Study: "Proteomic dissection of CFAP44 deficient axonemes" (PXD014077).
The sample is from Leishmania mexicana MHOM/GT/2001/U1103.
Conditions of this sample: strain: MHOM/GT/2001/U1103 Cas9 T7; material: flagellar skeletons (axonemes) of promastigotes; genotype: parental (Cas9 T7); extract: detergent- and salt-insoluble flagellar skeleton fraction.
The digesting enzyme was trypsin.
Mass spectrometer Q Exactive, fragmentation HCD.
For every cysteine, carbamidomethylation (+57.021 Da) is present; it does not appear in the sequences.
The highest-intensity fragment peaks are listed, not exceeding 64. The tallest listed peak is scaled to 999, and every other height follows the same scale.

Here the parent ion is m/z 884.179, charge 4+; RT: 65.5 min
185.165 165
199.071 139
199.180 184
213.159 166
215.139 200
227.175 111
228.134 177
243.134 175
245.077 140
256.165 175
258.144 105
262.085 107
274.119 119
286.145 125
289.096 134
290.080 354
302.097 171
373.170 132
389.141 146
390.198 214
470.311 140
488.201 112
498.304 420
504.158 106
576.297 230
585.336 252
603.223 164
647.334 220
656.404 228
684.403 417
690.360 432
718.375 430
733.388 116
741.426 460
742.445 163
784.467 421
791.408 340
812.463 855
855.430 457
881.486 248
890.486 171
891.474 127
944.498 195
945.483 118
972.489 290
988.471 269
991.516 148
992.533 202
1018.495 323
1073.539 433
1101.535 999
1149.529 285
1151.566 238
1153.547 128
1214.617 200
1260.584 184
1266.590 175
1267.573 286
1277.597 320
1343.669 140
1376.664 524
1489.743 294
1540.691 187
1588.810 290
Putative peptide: ERLVSVGACELEDSDEGVVIVQMYHAASVNEK - 95%
PTMs: only the fixed ones
Molecular formula: C149H241N41O54S2
Theoretical neutral mass: 3532.6814 Da
Explained intensity: 70%
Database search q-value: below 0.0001
Protein: C2 domain-containing protein (LMXM_14_1440, E9APZ2)
Order not fixed by the main ion series: E1-V4, D13-V18, S28-V29, N30-K32
Fragment ions: 185.17 is internal LV-CO | 213.16 is internal LV | 215.14 is internal EL-CO | 228.13 is internal VQ | 243.13 is internal EL | 245.08 is internal ED | 256.17 is internal GVV | 258.14 is y2-H2O+ | 262.09 is internal CE-CO | 289.10 is internal GAC | 290.08 is internal CE | 302.10 is internal DEG | 373.17 is y3-NH3+ | 390.20 is y3+ | 470.31 is a4+ | 498.30 is b4+ | 576.30 is y5+ | 585.34 is b5+ | 647.33 is y6+ | 656.40 is a6+ | 684.40 is b6+ | 718.38 is y7+ | 741.43 is b7+ | 784.47 is a8+ | 812.46 is b8+ | 855.43 is y8+ | 944.50 is a9+ | 972.49 is b9+ | 1018.50 is y9+ | 1073.54 is a10+ | 1101.54 is b10+ | 1149.53 is y10+ | 1214.62 is b11+ | 1277.60 is y11+ | 1343.67 is b12+ | 1376.66 is y12+ | 1489.74 is y13+ | 1588.81 is y14+